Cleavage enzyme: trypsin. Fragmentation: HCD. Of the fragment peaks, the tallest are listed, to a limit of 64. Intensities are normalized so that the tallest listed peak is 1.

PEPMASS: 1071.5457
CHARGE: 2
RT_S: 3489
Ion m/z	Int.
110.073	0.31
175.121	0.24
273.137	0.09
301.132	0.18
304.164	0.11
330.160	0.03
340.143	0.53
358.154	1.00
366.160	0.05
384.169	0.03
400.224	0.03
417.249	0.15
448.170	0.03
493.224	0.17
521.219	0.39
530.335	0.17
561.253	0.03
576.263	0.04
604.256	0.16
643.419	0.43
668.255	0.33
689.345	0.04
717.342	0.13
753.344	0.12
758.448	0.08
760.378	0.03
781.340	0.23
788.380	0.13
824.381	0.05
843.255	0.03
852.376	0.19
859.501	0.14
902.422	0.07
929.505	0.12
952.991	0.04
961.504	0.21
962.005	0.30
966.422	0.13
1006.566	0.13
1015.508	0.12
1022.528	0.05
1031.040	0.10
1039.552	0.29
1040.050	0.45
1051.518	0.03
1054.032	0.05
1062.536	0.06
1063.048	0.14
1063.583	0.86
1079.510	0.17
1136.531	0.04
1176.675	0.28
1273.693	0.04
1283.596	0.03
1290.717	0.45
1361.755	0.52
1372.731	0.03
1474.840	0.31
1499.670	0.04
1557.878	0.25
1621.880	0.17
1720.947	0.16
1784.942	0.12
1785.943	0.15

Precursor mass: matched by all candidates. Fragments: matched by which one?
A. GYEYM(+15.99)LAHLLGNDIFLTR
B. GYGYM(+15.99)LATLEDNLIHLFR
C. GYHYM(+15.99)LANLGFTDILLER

Candidate C. Totals of matched b and y ions: 2 for A, 2 for B and 26 for C.

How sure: 99%
Peak identities: {"y1": 175.121, "y2": 304.164, "y3": 417.249, "y4": 530.335, "y5": 643.419, "y6": 758.448, "y7": 859.501, "y8": 1006.566, "y9": 1063.583, "y10": 1176.675, "y11": 1290.717, "y12": 1361.755, "y13": 1474.840, "y14": 1621.880, "y15": 1784.942, "y16++": 961.504, "b3": 358.154, "b4": 521.219, "b5": 668.255, "b6": 781.340, "b7": 852.376, "b8": 966.422, "b9": 1079.510, "b10": 1136.531, "b11": 1283.596, "b13": 1499.670, "y3-NH3": 400.224, "y11-NH3": 1273.693, "y14-CH4SO": 1557.878, "y15-CH4SO": 1720.947, "y16-CH4SO++": 929.505, "y16-NH3++": 952.991, "b3-H2O": 340.143, "b5-CH4SO": 604.256, "b6-CH4SO": 717.342, "b7-CH4SO": 788.380, "b8-CH4SO": 902.422, "b9-CH4SO": 1015.508, "a3": 330.160, "a4": 493.224, "a6": 753.344, "a7": 824.381, "a9": 1051.518, "precursor-CH4SO++": 1039.552, "precursor-H2O++": 1062.536, "int. YH-CO": 273.137, "int. YH": 301.132, "int. HYM(+15.99)": 448.170, "int. HYM(+15.99)L": 561.253, "imm. H": 110.073, "y16++ 13C": 962.005, "precursor-CH4SO++ 13C": 1040.050, "y15 13C": 1785.943}